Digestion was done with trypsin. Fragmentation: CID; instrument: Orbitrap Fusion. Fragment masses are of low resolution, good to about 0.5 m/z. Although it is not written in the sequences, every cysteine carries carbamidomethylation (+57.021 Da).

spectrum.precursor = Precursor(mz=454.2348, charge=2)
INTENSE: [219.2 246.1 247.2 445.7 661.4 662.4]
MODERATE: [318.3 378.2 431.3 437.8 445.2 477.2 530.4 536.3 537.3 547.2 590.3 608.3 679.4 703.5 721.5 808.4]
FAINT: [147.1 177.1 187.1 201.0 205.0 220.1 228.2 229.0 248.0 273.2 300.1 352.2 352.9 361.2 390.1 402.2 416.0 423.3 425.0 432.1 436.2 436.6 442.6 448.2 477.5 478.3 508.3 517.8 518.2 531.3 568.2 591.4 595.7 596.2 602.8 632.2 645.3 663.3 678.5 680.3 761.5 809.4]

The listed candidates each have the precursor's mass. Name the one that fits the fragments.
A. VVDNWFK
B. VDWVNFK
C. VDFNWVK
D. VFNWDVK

The answer is D, VFNWDVK. Tally of matched b and y ions: 3 for A, 3 for B, 7 for C and 9 for D.

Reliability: very strong
Peak labels: 147.1 y1; 246.1 y2; 661.4 y5; 808.4 y6; 247.2 b2; 761.5 b6; 228.2 y2-H2O; 645.3 b5-NH3; 219.2 a2; 361.2 b3 or y3; 547.2 y4 or b4; 445.2 p-H2O^2; 809.4 y6 13C